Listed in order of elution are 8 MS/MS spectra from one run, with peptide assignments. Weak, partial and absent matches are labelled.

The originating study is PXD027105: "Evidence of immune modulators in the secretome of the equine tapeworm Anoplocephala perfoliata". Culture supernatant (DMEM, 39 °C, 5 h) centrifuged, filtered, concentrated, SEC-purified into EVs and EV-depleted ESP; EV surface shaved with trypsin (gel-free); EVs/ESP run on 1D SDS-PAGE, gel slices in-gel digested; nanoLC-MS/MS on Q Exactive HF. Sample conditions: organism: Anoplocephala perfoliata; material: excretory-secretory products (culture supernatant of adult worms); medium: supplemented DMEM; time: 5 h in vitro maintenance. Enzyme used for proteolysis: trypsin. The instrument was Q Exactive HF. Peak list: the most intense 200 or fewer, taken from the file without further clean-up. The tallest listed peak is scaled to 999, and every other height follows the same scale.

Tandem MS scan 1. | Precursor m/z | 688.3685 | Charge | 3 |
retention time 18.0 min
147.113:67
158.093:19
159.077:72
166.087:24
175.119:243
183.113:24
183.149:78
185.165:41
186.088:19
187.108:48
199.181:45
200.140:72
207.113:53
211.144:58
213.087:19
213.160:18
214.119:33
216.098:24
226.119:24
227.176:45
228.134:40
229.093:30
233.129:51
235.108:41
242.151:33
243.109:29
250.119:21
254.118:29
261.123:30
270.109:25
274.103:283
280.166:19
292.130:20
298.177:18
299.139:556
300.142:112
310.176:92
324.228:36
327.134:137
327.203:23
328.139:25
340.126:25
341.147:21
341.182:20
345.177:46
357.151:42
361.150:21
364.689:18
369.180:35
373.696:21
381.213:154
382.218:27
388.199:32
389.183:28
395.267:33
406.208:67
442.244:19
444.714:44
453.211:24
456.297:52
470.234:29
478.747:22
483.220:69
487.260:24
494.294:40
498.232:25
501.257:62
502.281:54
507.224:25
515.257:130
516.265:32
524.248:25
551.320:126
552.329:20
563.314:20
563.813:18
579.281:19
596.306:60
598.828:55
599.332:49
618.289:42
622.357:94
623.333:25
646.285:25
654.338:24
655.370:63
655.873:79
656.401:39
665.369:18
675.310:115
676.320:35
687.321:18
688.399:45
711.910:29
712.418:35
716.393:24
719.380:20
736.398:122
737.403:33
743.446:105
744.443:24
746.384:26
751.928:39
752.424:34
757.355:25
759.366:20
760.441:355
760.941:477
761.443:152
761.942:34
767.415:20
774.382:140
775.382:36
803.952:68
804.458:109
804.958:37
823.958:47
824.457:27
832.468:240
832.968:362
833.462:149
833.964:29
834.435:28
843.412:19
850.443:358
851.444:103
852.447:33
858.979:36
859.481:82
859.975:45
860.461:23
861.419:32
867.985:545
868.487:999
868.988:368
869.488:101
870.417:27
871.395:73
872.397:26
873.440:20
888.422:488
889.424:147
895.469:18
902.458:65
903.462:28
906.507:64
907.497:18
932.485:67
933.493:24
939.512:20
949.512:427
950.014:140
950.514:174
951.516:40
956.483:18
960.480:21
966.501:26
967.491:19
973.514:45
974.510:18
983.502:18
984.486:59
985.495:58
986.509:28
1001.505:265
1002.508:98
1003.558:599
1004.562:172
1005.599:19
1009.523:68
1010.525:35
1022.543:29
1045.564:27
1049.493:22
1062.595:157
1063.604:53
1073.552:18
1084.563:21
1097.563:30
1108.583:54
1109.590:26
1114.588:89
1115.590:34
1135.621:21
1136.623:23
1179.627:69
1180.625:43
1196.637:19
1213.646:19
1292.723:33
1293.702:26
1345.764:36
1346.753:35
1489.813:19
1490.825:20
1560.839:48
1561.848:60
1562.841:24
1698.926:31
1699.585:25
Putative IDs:
1. YYAGSPLLAVNQLRPQDR via the M+2 peak | 99%
Peak identities: y1 +R 175.12; y4 +PQD 515.26; y9^2+ 563.31; y10 +A 1196.64; y10^2+ 598.83; y11^2+ +L 655.37; y12^2+ +L 711.91; y13^2+ +P 760.44; y14^2+ +S 803.95; y15^2+ +G 832.47; y16^2+ +A 867.99; y17^2+ +Y 949.51; b2 +YY 327.13; y1-17 158.09; y4-17 498.23; y5-17 654.34; y6-17 767.42; y7-17 895.47; y8-17 1009.52; y9-17 1108.58; y10-17 1179.63; y11-17 1292.72; y13-17^2+ 751.93; y15-17^2+ 823.96; y16-18^2+ 858.98; y16-17^2+ 859.48; a2 299.14; internal AGS 216.10; internal SPL-18 280.17; internal YAG 292.13; internal SPL 298.18; internal PLL 324.23; internal PQD 341.15; internal RPQ 382.22; internal PLLA 395.27; a2 isotope 300.14; b2 isotope 328.14; y4 isotope 516.27; y9^2+ isotope 563.81; y10^2+ isotope 599.33; y11^2+ isotope 655.87; y12^2+ isotope 712.42; y13-17^2+ isotope 752.42; y13^2+ isotope 760.94; y13^2+ 2nd isotope 761.44; y13^2+ 3rd isotope 761.94; y14^2+ isotope 804.46; y14^2+ 2nd isotope 804.96; y15-17^2+ isotope 824.46; y15^2+ isotope 832.97; y16-17^2+ isotope 859.98; y16^2+ isotope 868.49; y16^2+ 2nd isotope 868.99; y16^2+ 3rd isotope 869.49; y17^2+ isotope 950.01; y17^2+ 2nd isotope 950.51; y8-17 isotope 1010.53; y9-17 isotope 1109.59; y10-17 isotope 1180.63

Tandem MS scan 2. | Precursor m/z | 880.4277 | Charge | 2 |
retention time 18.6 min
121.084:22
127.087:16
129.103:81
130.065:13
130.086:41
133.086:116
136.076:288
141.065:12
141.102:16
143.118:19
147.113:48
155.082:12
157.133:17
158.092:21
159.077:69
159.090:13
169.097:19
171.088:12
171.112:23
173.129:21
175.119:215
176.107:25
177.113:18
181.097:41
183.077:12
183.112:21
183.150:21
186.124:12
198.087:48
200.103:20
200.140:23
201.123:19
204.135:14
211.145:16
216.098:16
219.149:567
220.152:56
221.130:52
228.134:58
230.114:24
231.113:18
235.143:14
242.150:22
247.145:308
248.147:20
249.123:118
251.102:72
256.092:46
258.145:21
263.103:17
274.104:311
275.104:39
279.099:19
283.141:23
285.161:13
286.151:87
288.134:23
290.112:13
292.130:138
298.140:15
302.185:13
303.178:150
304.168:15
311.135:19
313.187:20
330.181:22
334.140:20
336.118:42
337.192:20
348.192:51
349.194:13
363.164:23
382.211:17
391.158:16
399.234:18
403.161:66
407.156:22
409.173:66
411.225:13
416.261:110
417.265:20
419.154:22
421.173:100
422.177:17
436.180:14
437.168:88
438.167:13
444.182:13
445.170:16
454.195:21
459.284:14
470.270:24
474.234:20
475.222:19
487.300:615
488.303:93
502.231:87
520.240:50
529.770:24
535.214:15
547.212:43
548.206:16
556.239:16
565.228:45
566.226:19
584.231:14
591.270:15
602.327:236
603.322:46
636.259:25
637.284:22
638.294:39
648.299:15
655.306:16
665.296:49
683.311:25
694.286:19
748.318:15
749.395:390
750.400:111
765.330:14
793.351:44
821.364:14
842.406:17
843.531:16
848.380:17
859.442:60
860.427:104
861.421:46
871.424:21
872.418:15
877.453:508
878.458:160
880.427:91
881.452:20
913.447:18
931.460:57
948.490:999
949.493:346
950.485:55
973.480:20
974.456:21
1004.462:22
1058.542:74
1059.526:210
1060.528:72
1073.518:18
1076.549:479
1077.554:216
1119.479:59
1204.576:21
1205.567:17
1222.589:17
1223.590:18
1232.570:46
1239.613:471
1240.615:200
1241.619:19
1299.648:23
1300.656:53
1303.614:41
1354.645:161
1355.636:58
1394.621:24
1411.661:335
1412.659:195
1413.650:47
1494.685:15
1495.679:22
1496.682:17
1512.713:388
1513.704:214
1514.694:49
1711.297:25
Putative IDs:
1. VFTGN[+0.9840]YQAQFDALQR via the M+1 peak | 90%
Peak identities: y1 +R 175.12; y2 +Q 303.18; y3 +L 416.26; y4 +A 487.30; y5 +D 602.33; y6 +F 749.40; y7 +Q 877.45; y8 +A 948.49; y9 +Q 1076.55; y10 +Y 1239.61; y11 +N[+0.9840] 1354.65; y12 +G 1411.66; y13 +T 1512.71; b2 +VF 247.15; b3 +T 348.19; b5 +GN[+0.9840] 520.24; b6 +Y 683.31; y1-17 158.09; y2-17 286.15; y3-17 399.23; y4-17 470.27; y7-18 859.44; y7-17 860.43; y8-17 931.46; y9-18 1058.54; y9-17 1059.53; y9-18^2+ 529.77; y10-17 1222.59; y13-17 1495.68; b3-18 330.18; b5-18 502.23; b6-18 665.30; b7-18 793.35; a2 219.15; a6 655.31; internal TG-18 141.07; internal TG 159.08; internal QA 200.10; internal FT-28 221.13; internal FT-18 231.11; internal LQ 242.15; internal FT 249.12; internal N[+0.9840]Y-28 251.10; internal TGN[+0.9840]-18 256.09; internal FD 263.10; internal TGN[+0.9840] 274.10; internal N[+0.9840]Y 279.10; internal YQ 292.13; internal ALQ 313.19; internal FDA 334.14; internal GN[+0.9840]Y 336.12; internal YQA 363.16; internal N[+0.9840]YQ 407.16; internal FTGN[+0.9840] 421.17; internal TGN[+0.9840]Y 437.17; imm Y 136.08; a2 isotope 220.15; b2 isotope 248.15; b3 isotope 349.19; y3 isotope 417.27; internal FTGN[+0.9840] isotope 422.18; internal TGN[+0.9840]Y isotope 438.17; y4 isotope 488.30; y6 isotope 750.40; y7 isotope 878.46; y8 isotope 949.49; y9-17 isotope 1060.53; y9 isotope 1077.55; y10-17 isotope 1223.59; y10 isotope 1240.62; y10 2nd isotope 1241.62; y12 isotope 1412.66; y13-17 isotope 1496.68; y13 isotope 1513.70; y13 2nd isotope 1514.69

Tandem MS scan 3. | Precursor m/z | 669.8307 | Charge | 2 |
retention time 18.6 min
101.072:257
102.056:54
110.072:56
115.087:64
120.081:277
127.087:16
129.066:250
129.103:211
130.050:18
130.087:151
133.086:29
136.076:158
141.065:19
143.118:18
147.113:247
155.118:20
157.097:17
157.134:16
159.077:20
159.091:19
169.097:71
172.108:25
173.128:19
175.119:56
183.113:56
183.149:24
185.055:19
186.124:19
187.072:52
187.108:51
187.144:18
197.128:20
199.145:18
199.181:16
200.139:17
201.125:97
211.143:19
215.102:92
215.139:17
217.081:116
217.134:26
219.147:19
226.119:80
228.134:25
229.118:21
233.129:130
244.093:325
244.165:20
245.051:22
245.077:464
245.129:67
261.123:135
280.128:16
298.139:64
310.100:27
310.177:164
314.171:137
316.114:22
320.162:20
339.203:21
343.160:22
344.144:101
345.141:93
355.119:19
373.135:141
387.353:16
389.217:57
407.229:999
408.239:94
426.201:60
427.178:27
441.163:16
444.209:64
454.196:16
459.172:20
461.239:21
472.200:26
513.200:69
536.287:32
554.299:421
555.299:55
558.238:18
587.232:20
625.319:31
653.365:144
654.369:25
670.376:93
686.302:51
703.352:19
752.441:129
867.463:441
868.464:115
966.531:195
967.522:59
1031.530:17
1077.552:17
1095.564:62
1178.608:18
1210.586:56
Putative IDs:
1. GADEVDVVFPYK | 99%
Peak identities: y1 +K 147.11; y2 +Y 310.18; y3 +P 407.23; y4 +F 554.30; y5 +V 653.37; y6 +V 752.44; y7 +D 867.46; y8 +V 966.53; y9 +E 1095.56; b2 +GA 129.07; b3 +D 244.09; b4 +E 373.14; b5 +V 472.20; b6 +D 587.23; b7 +V 686.30; y1-18 129.10; y1-17 130.09; y3-18 389.22; y4-18 536.29; y9-18 1077.55; b5-18 454.20; a2 101.07; a4 345.14; a5 444.21; internal AD-28 159.08; internal AD 187.07; internal VD-28 187.11; internal VV 199.15; internal EV-28 201.13; internal VD 215.10; internal DE-28 217.08; internal FP-28 217.13; internal EV 229.12; internal PY-28 233.13; internal DE 245.08; internal FP 245.13; internal PY 261.12; internal VDV 314.17; internal ADE 316.11; internal DEV 344.14; internal DEVD 459.17; internal DVVF 461.24; imm E 102.06; imm F 120.08; imm Y 136.08; y4 isotope 555.30; y5 isotope 654.37; y7 isotope 868.46

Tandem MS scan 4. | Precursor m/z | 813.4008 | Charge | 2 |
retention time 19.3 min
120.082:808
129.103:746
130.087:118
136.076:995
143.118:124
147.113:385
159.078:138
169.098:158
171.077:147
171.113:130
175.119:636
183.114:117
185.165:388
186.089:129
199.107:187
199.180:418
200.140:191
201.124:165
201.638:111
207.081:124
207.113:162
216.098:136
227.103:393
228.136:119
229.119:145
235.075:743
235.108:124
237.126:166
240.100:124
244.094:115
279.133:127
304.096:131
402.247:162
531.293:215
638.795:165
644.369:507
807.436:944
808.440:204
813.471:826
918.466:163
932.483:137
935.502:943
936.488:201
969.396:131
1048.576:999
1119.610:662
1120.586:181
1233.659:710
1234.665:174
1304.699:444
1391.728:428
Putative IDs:
1. M[+15.9949]SSANALQYIENIR | 99%
Peak identities: y1 +R 175.12; y3 +NI 402.25; y4 +E 531.29; y5 +I 644.37; y6 +Y 807.44; y7 +Q 935.50; y8 +L 1048.58; y9 +A 1119.61; y10 +N 1233.66; y11 +A 1304.70; y12 +S 1391.73; b2 +M[+15.9949]S 235.08; y7-17 918.47; b2-64 171.08; b3-18 304.10; a2 207.08; internal SA 159.08; internal AN 186.09; internal NI-28 200.14; internal EN-28 216.10; internal NI 228.14; internal EN 244.09; imm Y 136.08; y6 isotope 808.44; y10 isotope 1234.67

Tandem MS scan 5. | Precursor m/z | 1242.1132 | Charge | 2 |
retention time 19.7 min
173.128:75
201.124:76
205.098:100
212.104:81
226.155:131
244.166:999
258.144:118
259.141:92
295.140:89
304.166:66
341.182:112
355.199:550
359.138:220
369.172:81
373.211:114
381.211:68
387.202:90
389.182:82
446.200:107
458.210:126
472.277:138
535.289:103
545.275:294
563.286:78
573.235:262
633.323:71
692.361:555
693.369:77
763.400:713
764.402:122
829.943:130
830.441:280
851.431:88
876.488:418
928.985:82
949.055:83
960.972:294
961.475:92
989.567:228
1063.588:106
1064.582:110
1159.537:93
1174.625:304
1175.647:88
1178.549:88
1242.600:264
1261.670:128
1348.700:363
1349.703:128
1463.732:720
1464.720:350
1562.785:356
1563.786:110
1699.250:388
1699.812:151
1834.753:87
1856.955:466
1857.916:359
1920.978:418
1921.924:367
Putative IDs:
1. FGVTGTPN[+0.9840]MVDSTGQLIAGYVEPK via the M+1 peak | 50%
2. FGVTGTPNMVDSTGQ[+0.9840]LIAGYVEPK via the M+1 peak | 35%
3. FGVTGTPNMVDSTGQLIAGYVEPK via the M+2 peak | 5%
Peak identities under the best match: y2 +PK 244.17; y3 +E 373.21; y4 +V 472.28; y6 +GY 692.36; y7 +A 763.40; y8 +I 876.49; y9 +L 989.57; b2 +FG 205.10; b3 +V 304.17; b6 +TGT 563.29; y2-18 226.16; y3-18 355.20; b4-18 387.20; b6-18 545.28; a6 535.29; internal GVT 258.14; y6 isotope 693.37; y7 isotope 764.40

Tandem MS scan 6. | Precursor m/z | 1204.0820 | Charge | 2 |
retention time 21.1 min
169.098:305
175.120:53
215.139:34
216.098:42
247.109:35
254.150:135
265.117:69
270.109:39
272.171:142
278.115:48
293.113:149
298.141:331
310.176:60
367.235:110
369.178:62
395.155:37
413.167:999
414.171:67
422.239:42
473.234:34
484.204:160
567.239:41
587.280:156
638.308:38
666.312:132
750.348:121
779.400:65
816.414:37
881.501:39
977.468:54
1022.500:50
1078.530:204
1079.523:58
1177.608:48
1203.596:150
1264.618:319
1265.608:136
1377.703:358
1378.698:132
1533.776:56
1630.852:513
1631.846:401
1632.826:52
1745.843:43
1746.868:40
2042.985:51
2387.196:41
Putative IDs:
1. EYAPAEDPGVISVTNIYNYYK via the M+1 peak | 99%
Peak identities: y2 +YK 310.18; y3 +Y 473.23; y4 +N 587.28; y5 +Y 750.35; y7 +NI 977.47; y8 +T 1078.53; y9 +V 1177.61; y10 +S 1264.62; y11 +I 1377.70; y13 +GV 1533.78; y14 +P 1630.85; y15 +D 1745.84; y18 +PAE 2042.99; b2 +EY 293.11; a2 265.12; internal AP 169.10; internal TN 216.10; internal PGV 254.15; internal DPG 270.11; internal YN 278.12; internal PAE 298.14; internal PGVI 367.24; internal APAE 369.18; internal PAED 413.17; internal PAEDPG 567.24; internal PAED isotope 414.17; y11 isotope 1378.70; y14 isotope 1631.85

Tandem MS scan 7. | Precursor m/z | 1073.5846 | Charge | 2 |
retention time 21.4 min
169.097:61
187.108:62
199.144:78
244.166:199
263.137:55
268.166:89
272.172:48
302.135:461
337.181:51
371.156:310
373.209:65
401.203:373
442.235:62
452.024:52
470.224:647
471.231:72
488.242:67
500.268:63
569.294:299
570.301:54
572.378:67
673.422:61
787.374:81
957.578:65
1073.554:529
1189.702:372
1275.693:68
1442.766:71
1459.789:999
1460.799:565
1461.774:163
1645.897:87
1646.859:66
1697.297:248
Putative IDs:
1. SDVVVSVPSGNFGNLTAGLIAK via the M+1 peak | 90%
Peak identities: y6 572.38; y7 +T 673.42; y10 +GNL 957.58; y13 +GNF 1275.69; y15 +PS 1459.79; y17 +SV 1645.90; b3 +SDV 302.14; b4 +V 401.20; b5 +V 500.27; y15-17 1442.77; b6-18 569.29; a4 373.21; internal VS-18 169.10; internal VS 187.11; internal VV 199.14; b6-18 isotope 570.30; y15 isotope 1460.80

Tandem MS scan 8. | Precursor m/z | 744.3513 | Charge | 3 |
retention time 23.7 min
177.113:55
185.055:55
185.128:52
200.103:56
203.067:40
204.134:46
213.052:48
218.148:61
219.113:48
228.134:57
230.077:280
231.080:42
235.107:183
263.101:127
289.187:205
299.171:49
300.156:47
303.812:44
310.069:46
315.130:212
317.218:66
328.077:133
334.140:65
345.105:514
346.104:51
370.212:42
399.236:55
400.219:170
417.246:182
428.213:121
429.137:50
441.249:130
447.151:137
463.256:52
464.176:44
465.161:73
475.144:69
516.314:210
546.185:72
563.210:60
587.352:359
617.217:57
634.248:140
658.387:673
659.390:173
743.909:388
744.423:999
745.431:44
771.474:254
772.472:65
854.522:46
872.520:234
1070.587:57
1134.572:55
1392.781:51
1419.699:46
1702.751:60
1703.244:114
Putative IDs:
1. DNDFAAISDFDM[+15.9949]TLAAVQAAK via the M+1 peak | 99%
Peak identities: y2 +AK 218.15; y3 +A 289.19; y4 +Q 417.25; y5 +V 516.31; y6 +A 587.35; y7 +A 658.39; y8 +L 771.47; y9 +T 872.52; b2 +DN 230.08; b3 +D 345.11; b5 +FA 563.21; b6 +A 634.25; y4-18 399.24; y4-17 400.22; y11-64 1070.59; b2-17 213.05; b3-17 328.08; b4-17 475.14; b5-17 546.19; b6-17 617.22; internal SD-18 185.06; internal AI 185.13; internal QA 200.10; internal SD 203.07; internal FA 219.11; internal VQ 228.13; internal DF-28 235.11; internal DF 263.10; internal AVQ 299.17; internal DFA 334.14; internal SDFD 465.16; b2 isotope 231.08; y7 isotope 659.39; y8 isotope 772.47